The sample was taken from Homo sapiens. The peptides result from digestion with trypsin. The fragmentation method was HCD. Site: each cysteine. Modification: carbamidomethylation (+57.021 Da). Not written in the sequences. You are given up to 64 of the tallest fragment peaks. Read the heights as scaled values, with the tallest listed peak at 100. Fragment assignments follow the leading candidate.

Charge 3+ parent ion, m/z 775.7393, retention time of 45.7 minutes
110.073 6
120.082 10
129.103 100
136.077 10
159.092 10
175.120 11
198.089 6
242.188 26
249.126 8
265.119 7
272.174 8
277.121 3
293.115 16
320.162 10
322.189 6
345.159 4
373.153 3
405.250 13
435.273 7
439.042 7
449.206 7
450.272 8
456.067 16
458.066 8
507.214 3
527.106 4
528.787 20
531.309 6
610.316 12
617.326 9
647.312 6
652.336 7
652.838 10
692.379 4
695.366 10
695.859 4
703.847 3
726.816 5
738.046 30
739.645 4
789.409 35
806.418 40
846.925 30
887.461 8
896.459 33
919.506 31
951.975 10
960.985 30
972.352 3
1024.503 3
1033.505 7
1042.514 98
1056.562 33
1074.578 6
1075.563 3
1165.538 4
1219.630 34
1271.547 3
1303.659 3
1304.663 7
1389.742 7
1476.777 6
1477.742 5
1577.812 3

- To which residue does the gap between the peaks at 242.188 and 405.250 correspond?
  Observed difference: 163.062. Matching residue: tyrosine (Y). Residue mass: 163.063.

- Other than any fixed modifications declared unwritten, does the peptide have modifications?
  No, none.

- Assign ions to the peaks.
  175.120 (y1+ +R) | 322.189 (y2+ +F) | 435.273 (y3+ +I) | 692.379 (y5+ +QE) | 806.418 (y6+ +N) | 919.506 (y7+ +I) | 1056.562 (y8+ +H) | 528.787 (y8++) | 1219.630 (y9+ +Y) | 610.316 (y9++) | 1389.742 (y11+ +GI) | 695.366 (y11++) | 1476.777 (y12+ +S) | 1577.812 (y13+ +T) | 789.409 (y13++) | 846.925 (y14++ +D) | 896.459 (y15++ +V) | 960.985 (y16++ +E) | 1042.514 (y17++ +Y) | 738.046 (y18+++ +K) | 242.188 (b2+ +LK) | 405.250 (b3+ +Y) | 703.847 (b12++) | 887.461 (y15-H2O++) | 951.975 (y16-H2O++) | 1033.505 (y17-H2O++) | 265.119 (int. YE-CO) | 293.115 (int. YE) | 507.214 (int. YEVD) | 110.073 (Imm-H) | 120.082 (Imm-F) | 136.077 (Imm-Y)

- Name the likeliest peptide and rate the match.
  LKYEVDTSGIYHINQEIFR
Confidence in the match: 0.99